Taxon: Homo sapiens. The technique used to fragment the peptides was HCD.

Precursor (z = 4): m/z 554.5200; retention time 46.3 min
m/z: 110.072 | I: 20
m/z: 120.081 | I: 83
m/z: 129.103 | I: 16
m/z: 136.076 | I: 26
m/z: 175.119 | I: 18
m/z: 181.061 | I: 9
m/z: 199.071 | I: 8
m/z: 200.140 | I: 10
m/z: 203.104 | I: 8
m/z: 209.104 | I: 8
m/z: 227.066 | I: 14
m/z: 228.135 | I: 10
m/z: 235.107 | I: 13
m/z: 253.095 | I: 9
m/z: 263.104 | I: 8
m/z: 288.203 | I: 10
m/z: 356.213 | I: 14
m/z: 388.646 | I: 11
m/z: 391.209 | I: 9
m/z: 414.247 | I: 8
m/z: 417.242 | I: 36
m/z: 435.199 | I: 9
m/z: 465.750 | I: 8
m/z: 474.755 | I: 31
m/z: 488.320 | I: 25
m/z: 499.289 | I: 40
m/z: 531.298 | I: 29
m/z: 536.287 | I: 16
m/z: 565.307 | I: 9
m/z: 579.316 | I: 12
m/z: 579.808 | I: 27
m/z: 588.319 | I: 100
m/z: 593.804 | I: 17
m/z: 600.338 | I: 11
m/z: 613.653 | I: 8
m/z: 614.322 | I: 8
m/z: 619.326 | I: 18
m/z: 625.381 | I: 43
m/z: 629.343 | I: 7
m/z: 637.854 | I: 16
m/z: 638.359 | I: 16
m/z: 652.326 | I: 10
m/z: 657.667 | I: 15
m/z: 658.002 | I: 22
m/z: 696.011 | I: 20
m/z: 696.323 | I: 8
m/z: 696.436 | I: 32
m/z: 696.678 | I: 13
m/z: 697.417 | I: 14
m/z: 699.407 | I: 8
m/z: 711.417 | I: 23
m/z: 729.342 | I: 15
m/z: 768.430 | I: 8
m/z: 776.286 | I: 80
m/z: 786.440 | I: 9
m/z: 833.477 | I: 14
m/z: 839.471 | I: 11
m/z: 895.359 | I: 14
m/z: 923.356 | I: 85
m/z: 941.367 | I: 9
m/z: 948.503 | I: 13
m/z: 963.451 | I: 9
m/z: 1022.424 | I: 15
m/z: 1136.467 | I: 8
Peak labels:
mz,ion
175.12,y(1) +R
288.20,y(2) +L
488.32,y(4) +SL
625.38,y(5) +H
833.48,y(7) +HA
417.24,y(7)^2
948.50,y(8) +D
474.76,y(8)^2
531.30,y(9)^2 +L
588.32,y(10)^2 +N
637.85,y(11)^2 +V
619.33,y(15)^3
657.67,y(16)^3 +D
696.01,y(17)^3 +D
941.37,b(7)
465.75,y(8)-H2O^2
579.32,y(10)-H2O^2
579.81,y(10)-NH3^2
629.34,y(11)-NH3^2
227.07,b(2)-H2O
776.29,b(6)-H2O
388.65,b(6)-H2O^2
923.36,b(7)-H2O
1022.42,b(8)-H2O
1136.47,b(9)-H2O
200.14,internal NL-CO
209.10,internal HA
228.14,internal NL
235.11,internal DF-CO
253.10,internal DH
263.10,internal DF
435.20,internal DYR
110.07,imm H
120.08,imm F
136.08,imm Y
638.36,y(11)^2 isotope
658.00,y(16)^3 isotope
Best match: EDDYRDFVNLDHAHSLLR
Match probability: 0.99
Mass error: +2.5 ppm | Cleavages seen: 12 of 17 | Protein match: Programmed cell death protein 2-like (PDCD2L, Q9BRP1) | Location: 195-212 | Residues the ladder does not order: Y4-F7, H12-A13, S15-L16